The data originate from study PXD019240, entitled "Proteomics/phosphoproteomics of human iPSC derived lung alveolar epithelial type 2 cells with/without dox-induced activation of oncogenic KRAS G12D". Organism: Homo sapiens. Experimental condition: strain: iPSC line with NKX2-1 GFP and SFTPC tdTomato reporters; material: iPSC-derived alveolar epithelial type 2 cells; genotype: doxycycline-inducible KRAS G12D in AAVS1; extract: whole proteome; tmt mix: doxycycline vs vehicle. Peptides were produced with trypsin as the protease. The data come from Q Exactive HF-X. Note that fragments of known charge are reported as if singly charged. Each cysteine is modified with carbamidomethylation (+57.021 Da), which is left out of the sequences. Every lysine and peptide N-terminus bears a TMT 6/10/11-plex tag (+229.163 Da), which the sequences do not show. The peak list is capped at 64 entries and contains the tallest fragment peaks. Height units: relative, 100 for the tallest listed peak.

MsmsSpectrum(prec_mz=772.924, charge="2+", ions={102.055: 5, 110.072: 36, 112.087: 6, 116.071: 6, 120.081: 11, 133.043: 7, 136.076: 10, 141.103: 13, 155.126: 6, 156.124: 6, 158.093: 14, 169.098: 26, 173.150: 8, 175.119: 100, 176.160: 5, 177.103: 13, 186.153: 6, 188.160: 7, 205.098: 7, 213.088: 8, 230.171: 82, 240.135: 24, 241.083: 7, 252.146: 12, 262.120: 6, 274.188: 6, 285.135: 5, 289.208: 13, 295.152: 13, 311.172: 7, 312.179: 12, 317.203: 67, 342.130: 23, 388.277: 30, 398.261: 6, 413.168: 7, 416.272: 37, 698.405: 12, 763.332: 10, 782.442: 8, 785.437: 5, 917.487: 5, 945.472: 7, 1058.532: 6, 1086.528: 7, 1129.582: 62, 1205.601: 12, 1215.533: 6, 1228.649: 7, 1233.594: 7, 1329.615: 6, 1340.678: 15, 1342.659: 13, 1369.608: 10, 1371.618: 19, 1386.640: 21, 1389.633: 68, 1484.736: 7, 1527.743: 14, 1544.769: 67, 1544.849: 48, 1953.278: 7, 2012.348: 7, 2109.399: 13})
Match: SVPNASCVQVVR, 0.99
Modifications: only the fixed ones
Elemental formula: C62[13C]4H114N19[15N]O20S
Monoisotopic mass: 1543.8344 Da
Intensity explained: 46%
Backbone bonds with an ion: 7 of 11
From protein: Pre-mRNA-processing factor 19 (PRPF19, Q9UMS4)
Location: 292-303
Protein's organism: Homo sapiens
Precursor neutral mass: 1543.833 Da
Specificity: one end was not made by the enzyme
Order not fixed by the main ion series: P3-A5, V8-V10
Peak identities:
R-17 immonium	112.087
C(cam) immonium	133.043
y1-17	158.093
y1	175.119
whole tag	230.171
y2	274.188
a1	289.208
int VPN	311.172
b1	317.203
a2	388.277
b2-18	398.261
b2	416.272
b5	698.405
b6	785.437
b7	945.472
y10	1129.582
y11	1228.649
parent	1544.849